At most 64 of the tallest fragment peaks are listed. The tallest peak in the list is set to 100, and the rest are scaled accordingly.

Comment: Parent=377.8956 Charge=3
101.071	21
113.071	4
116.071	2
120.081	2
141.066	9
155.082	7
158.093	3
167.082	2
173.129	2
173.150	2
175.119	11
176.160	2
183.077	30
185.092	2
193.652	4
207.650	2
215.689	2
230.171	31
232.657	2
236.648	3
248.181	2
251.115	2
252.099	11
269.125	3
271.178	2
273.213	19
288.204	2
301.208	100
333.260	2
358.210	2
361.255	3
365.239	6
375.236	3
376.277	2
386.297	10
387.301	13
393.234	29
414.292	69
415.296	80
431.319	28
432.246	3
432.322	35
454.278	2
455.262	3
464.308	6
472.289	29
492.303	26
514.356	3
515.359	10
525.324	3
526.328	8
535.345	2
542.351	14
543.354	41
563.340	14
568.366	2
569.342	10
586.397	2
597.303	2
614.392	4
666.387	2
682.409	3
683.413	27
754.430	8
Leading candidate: [TMT6plex]-YVAPPSLR (0.99)
Mods: a TMT 6/10/11-plex tag on the N-terminus; Formula: C50[13C]4H87N12[15N]O13; Calculated mass: 1130.6651 Da; Share of listed intensity explained: 24%; Cleavages seen: 7 of 7; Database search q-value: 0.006; Protein: Multifunctional protein CAD (CAD, P27708); Location: 2103-2110; Species: Homo sapiens; Precursor neutral mass: 1130.665 Da
Fragment matches: [(158.093, "y1-NH3"), (175.119, "y1"), (230.171, "whole tag"), (236.648, "y4²⁺"), (271.178, "y2-NH3"), (288.204, "y2"), (358.210, "y3-NH3"), (365.239, "a1"), (375.236, "y3"), (393.234, "b1"), (454.278, "y4-H2O"), (455.262, "y4-NH3"), (464.308, "a2"), (472.289, "y4"), (492.303, "b2"), (535.345, "a3"), (563.340, "b3"), (569.342, "y5")]

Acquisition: Species: Homo sapiens. Sample conditions: strain: iPSC line with NKX2-1 GFP and SFTPC tdTomato reporters; material: iPSC-derived alveolar epithelial type 2 cells; genotype: doxycycline-inducible KRAS G12D in AAVS1; extract: whole proteome; tmt mix: doxycycline vs vehicle. enzyme=trypsin. Instrument used: Q Exactive HF-X. Note that fragments of known charge are reported as if singly charged.